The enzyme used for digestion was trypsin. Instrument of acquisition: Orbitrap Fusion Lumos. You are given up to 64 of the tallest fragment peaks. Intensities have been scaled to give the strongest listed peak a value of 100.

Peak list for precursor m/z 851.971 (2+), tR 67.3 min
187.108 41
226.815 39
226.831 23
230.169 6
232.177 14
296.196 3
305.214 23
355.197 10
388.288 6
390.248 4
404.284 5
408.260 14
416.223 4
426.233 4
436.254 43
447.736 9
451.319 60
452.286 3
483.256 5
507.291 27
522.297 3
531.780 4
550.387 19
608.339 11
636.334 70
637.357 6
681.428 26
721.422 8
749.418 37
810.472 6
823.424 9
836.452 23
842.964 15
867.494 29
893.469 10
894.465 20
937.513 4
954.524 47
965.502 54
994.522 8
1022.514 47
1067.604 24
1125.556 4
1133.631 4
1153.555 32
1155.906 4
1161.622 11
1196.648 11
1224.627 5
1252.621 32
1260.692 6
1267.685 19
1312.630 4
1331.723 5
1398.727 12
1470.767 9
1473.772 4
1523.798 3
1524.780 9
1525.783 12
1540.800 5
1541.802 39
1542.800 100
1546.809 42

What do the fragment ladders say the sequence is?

The precursor's neutral mass is 1701.927 Da, given m/z 851.971 and charge 2+.

From the C-terminus, the y series, with water plus one proton (19.018) as its origin:
y1 451.319: +432.301 = K(+304.21)
y2 550.387: +99.068 = V
y3 681.428: +131.041 = M
y4 810.472: +129.044 = E
y5 867.494: +57.022 = G
y6 954.524: +87.030 = S
y7 1067.604: +113.080 = L/I
y8 1196.648: +129.044 = E
y9 1267.685: +71.037 = A
Whole peptide (MH+) minus the last y ion: 435.25 = M with the terminal +304.21

For the b series, read from the N-terminus and start from a proton (1.007):
b1 436.254: +435.247 = M with the terminal +304.21
b2 507.291: +71.037 = A
b3 636.334: +129.043 = E
b4 749.418: +113.084 = L/I
b5 836.452: +87.034 = S
b6 893.469: +57.017 = G
b7 1022.514: +129.045 = E
b8 1153.555: +131.041 = M
b9 1252.621: +99.066 = V
Between the last b ion and the whole peptide (MH+ - H2O): 432.30 = K(+304.21)

The peptide (tmtpro)-MAEISGEMVK(tmtpro) is the match, with a theoretical mass of 1701.929 Da. The steps do not tell L from I, so the letters chosen there are not shown by the ladders.

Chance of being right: 0.99
Ion assignments:
636.334,b3
451.319,y1
1022.514,b7
954.524,y6
436.254,b1
749.418,b4
1252.621,b9
1153.555,b8
867.494,y5
507.291,b2
681.428,y3
1067.604,y7
305.214,intact tag
836.452,b5
550.387,y2
1267.685,y9
842.964,p-H2O 2+
408.260,a1
608.339,a3
1196.648,y8
893.469,b6
721.422,a4
994.522,a7
810.472,y4
1224.627,a9
1125.556,a8